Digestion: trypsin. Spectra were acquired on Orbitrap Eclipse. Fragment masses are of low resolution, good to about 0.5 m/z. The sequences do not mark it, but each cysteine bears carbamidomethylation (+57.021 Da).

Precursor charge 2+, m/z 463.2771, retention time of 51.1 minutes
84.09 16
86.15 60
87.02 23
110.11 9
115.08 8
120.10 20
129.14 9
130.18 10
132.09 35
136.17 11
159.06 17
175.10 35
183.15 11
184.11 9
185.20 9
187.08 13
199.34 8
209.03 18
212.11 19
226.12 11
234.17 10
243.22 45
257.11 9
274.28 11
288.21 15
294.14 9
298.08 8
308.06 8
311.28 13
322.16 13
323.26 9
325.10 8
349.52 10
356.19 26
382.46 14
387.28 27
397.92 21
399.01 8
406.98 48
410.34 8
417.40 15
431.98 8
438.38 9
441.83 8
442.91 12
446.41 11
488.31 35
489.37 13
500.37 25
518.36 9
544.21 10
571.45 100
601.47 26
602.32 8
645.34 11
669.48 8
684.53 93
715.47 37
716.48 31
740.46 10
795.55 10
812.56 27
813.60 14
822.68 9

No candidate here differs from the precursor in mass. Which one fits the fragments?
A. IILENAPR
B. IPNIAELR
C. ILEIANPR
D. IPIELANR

IPNIAELR, choice B. The b and y ion matches total 4 for A, 10 for B, 4 for C and 5 for D.

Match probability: 0.99
Peak labels: [(406.98, "y7++"), (715.47, "y6+"), (175.10, "y1+"), (488.31, "y4+"), (812.56, "y7+"), (601.47, "y5+"), (288.21, "y2+"), (417.40, "y3+"), (813.60, "y7+ isotope"), (489.37, "y4+ isotope"), (183.15, "a2+"), (438.38, "b4+"), (308.06, "b3-NH3+"), (325.10, "b3+"), (602.32, "y5+ isotope")]